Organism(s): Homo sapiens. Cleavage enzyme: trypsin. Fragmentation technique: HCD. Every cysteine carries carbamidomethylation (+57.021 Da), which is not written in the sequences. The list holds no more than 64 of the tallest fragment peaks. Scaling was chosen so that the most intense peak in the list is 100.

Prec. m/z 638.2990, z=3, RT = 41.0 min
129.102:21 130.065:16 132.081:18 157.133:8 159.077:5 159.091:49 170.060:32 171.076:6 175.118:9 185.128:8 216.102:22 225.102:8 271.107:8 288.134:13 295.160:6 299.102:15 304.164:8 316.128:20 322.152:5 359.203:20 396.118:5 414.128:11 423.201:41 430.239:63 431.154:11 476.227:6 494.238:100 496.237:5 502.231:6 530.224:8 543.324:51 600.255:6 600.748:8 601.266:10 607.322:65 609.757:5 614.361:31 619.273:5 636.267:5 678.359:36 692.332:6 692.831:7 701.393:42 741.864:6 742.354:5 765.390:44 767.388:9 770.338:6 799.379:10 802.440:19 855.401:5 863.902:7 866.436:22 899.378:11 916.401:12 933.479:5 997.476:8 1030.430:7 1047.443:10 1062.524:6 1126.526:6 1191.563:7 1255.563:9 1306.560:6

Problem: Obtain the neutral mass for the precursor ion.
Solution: That works out to 1911.875 Da: (m/z − 1.00728) × 3.

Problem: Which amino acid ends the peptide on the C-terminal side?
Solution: Arginine [R].

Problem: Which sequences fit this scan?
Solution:
1. WEDVKEEMTSALATM(ox)R, probability 99%

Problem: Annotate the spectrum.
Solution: {"175.118": "y1", "322.152": "y2", "423.201": "y3", "494.238": "y4", "607.322": "y5", "304.164": "y5(2+)", "678.359": "y6", "765.390": "y7", "866.436": "y8", "997.476": "y9", "1126.526": "y10", "1255.563": "y11", "692.332": "y12(2+)", "741.864": "y13(2+)", "799.379": "y14(2+)", "863.902": "y15(2+)", "316.128": "b2", "431.154": "b3", "530.224": "b4", "916.401": "b7", "1047.443": "b8", "1306.560": "b11", "359.203": "y3-CH4SO", "430.239": "y4-CH4SO", "476.227": "y4-H2O", "543.324": "y5-CH4SO", "295.160": "y5-H2O(2+)", "614.361": "y6-CH4SO", "701.393": "y7-CH4SO", "802.440": "y8-CH4SO", "933.479": "y9-CH4SO", "1062.524": "y10-CH4SO", "1191.563": "y11-CH4SO", "770.338": "b6-NH3", "899.378": "b7-NH3", "609.757": "b10-NH3(2+)", "288.134": "a2", "502.231": "a4", "157.133": "int AL-CO", "159.077": "int SA", "185.128": "int AL", "159.091": "imm W", "692.831": "y12(2+) iso1"}